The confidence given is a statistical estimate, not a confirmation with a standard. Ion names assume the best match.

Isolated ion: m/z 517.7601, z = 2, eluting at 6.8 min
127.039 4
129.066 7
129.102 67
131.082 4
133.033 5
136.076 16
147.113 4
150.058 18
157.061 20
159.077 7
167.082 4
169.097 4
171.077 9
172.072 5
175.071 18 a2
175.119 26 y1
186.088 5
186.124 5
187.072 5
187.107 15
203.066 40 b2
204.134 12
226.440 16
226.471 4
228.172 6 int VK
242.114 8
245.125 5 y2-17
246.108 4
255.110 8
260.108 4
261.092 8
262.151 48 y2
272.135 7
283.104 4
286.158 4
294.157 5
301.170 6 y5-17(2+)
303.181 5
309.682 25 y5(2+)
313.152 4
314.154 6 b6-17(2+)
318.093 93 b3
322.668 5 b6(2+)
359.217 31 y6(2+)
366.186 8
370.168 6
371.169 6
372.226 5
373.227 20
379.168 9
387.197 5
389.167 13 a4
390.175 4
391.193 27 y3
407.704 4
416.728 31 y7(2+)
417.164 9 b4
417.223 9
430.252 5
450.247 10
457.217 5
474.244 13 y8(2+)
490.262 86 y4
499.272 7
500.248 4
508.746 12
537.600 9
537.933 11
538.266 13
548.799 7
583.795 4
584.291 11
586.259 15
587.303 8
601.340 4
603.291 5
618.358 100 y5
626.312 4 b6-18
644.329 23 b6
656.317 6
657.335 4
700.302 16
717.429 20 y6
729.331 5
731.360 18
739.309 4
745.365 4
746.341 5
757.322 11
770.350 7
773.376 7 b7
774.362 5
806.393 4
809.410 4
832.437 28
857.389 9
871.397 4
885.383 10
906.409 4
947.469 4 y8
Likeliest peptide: SDDVKVESR
Conf.: 0.99
Alternatives: none close
Precursor mass error: +1.6 ppm; Cleavages seen: 8 of 8; Termini: one end was not made by the enzyme; Order not fixed by the main ion series: none

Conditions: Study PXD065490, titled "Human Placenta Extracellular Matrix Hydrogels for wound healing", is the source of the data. Taxon: Homo sapiens. Recorded for this sample: material: decellularized placental extracellular matrix. The protease used was trypsin. Instrument = Orbitrap Exploris 480.